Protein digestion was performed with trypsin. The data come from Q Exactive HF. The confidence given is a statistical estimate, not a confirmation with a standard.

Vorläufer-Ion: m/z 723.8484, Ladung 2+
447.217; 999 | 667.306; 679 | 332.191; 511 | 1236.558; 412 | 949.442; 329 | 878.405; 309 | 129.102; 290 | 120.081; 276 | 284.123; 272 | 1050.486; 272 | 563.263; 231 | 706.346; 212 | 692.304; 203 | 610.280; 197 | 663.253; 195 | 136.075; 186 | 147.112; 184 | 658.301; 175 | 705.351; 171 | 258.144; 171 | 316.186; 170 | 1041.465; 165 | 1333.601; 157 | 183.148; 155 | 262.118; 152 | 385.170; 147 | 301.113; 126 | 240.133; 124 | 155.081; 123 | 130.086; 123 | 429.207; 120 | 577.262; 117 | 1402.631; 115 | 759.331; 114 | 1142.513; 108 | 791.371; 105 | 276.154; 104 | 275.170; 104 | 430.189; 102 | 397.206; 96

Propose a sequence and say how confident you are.
LPGETASVEGTEEK
Estimated probability: 0.99
Alternative assignments: none in contention

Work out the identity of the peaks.
147.11 = y1, 276.15 = y2, 563.26 = y5, 692.30 = y6, 791.37 = y7, 878.41 = y8, 949.44 = y9, 1050.49 = y10, 1236.56 = y12, 1333.60 = y13, 667.31 = y13^2+, 397.21 = b4, 129.10 = y1-18, 130.09 = y1-17, 258.14 = y2-18, 658.30 = y13-18^2+, 183.15 = a2, 155.08 = internal-PG, 284.12 = internal-PGE, 385.17 = internal-PGET

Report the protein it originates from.
Ubiquitin carboxyl-terminal hydrolase (LOC116289644, A0A6P8HA51, Actinia tenebrosa), residues 215 to 228.

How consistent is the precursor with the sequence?
Calculation gives m/z 723.8516, hence an error of -4.4 ppm.

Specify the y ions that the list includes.
y1, y2, y5, y6, y7, y8, y9, y10, y12 and y13.

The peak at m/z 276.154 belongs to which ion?
mz=276.154; ion=y2; description=the last 2 residues (EK), charge 1+